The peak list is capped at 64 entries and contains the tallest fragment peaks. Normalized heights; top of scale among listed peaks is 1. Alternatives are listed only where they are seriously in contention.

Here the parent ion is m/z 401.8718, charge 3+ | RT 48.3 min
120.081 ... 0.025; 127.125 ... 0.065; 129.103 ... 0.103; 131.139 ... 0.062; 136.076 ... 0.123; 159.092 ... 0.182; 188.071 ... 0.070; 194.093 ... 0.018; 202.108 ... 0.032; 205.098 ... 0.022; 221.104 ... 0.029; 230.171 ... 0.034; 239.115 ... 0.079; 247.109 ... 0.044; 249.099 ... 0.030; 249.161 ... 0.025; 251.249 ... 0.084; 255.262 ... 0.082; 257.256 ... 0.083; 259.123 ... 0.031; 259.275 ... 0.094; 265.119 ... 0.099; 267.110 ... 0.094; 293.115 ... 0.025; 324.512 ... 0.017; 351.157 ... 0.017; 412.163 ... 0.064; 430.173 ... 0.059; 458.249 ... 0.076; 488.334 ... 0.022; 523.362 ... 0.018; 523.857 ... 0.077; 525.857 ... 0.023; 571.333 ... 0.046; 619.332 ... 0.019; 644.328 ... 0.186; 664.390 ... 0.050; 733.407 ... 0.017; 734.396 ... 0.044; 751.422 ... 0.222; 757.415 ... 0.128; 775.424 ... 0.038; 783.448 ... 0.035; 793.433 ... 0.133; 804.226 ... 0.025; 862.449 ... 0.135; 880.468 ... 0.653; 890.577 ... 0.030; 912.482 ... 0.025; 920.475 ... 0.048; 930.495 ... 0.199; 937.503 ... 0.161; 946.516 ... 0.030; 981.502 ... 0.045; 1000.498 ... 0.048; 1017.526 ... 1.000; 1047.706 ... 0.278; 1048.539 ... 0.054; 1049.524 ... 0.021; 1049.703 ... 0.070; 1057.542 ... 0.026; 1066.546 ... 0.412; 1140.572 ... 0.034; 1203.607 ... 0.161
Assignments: 1066.546 y8; 644.328 y5-NH3; 159.092 imm(W); 937.503 y7; 1203.607 precursor; 757.415 y6-NH3; 136.076 imm(Y); 267.110 b2; 239.115 a2; 412.163 b3-H2O; 430.173 b3; 1048.539 y8-H2O; 920.475 y7-NH3; 981.502 b8-H2O; 249.099 b2-H2O; 912.482 b7; 205.098 y1; 1049.524 y8-NH3
Candidate peptides:
1) HEYLGRRSW, high
Mods: none
Theoretical neutral mass: 1202.5945 Da
Precursor mass error: -0.8 ppm
Intensity explained: 30%
Backbone bonds with an ion: 5 of 8
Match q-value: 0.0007
Source protein: Calcineurin-binding protein cabin-1 (CABIN1, Q9Y6J0)
Species: Homo sapiens
Precursor neutral mass: 1202.594 Da
Residues whose order the peaks leave open: L4-R7

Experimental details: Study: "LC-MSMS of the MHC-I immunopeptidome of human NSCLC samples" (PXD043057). The sample under study is from Homo sapiens. There was no protease digestion in this experiment. The mass spectrometer was orbitrap.